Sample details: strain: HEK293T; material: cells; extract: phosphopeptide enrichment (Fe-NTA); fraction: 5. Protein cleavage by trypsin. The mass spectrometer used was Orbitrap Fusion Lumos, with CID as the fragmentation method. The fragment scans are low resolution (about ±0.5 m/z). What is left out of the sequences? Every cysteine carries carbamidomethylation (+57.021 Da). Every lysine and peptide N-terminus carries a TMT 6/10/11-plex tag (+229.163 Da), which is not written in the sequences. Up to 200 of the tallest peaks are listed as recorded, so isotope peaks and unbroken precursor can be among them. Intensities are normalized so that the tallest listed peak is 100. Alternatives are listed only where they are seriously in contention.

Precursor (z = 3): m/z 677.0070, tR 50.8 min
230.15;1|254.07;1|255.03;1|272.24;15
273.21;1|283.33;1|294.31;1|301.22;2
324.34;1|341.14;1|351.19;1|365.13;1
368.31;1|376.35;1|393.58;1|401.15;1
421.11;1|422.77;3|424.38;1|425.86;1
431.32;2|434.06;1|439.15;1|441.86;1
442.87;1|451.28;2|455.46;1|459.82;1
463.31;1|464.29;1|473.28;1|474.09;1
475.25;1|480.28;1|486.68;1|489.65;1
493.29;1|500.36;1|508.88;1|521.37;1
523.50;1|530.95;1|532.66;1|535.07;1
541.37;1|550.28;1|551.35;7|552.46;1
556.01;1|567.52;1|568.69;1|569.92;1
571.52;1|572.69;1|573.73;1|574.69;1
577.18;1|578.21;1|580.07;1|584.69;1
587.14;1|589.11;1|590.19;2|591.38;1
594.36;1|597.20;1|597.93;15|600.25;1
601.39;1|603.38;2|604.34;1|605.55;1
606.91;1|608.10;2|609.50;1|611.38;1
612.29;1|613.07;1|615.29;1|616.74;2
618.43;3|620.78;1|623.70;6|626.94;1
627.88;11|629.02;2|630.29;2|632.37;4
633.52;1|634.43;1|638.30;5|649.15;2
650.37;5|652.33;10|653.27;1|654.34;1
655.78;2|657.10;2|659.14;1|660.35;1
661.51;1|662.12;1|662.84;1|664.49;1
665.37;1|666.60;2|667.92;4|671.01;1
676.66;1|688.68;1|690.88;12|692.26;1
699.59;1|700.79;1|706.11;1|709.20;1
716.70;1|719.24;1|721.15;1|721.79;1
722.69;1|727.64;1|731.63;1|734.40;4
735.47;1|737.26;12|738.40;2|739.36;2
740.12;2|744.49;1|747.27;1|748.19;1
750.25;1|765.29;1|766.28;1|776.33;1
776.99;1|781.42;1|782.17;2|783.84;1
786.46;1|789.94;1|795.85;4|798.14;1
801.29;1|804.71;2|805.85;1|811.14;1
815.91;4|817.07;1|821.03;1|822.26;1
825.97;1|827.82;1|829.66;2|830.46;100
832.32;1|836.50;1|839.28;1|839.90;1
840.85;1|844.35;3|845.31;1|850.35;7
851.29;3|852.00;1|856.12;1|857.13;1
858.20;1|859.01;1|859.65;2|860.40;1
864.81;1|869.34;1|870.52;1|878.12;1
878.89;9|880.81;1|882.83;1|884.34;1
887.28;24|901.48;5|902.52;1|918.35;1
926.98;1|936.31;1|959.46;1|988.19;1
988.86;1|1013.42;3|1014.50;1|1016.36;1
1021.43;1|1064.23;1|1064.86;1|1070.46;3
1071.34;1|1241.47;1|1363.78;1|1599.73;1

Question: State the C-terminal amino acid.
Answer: R, that is, arginine.

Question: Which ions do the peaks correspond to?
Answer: y2 = 272.24, y5-H3PO4 = 551.35, y5-H3PO4 13C = 552.46, y11-H3PO4^2 = 597.93, y5 = 649.15, b11^2 = 690.88, y14-H3PO4^2 = 734.40, b5 = 737.26, b5 13C = 738.40, b12^2 = 739.36, b13^2 = 795.85, y15-H3PO4^2 = 815.91, b14-H3PO4^2 = 830.46, y7-H2O = 844.35, y7-H2O 13C = 845.31, b6 = 850.35, b6 13C = 851.29, b15-H3PO4^2 = 878.89, b7 = 1013.42, b7 13C = 1014.50, b8 = 1070.46, b8 13C = 1071.34

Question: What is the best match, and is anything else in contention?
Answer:
1. AYGSELYGPGRPLS[Phospho]PR | confident